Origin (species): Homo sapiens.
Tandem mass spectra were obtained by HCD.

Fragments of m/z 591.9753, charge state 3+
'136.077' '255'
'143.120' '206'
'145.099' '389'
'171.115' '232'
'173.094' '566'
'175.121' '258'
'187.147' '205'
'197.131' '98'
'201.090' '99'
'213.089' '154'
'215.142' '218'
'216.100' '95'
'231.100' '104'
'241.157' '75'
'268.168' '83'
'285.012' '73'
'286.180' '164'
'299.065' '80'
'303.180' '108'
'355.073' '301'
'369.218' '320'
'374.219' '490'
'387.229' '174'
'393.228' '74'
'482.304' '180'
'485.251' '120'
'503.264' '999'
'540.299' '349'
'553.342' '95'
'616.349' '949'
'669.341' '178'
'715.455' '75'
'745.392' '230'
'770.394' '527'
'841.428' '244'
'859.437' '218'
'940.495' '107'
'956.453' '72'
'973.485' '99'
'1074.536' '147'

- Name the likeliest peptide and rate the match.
  TALTIAETNNELEAQR
Match confidence: confident

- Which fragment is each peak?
  y1 at 175.121, y2 at 303.180, y3 at 374.219, y4 at 503.264, y5 at 616.349, y6 at 745.392, y7 at 859.437, y8 at 973.485, y9 at 1074.536, b2 at 173.094, b3 at 286.180, b4 at 387.229, y4-18 at 485.251, y7-18 at 841.428, y8-17 at 956.453, b3-18 at 268.168, b4-18 at 369.218, b5-18 at 482.304, b6-18 at 553.342, a2 at 145.099, int. LT-28 at 187.147, int. LT-18 at 197.131, int. AE at 201.090, int. ET-18 at 213.089, int. LT at 215.142, int. TN at 216.100, int. ET at 231.100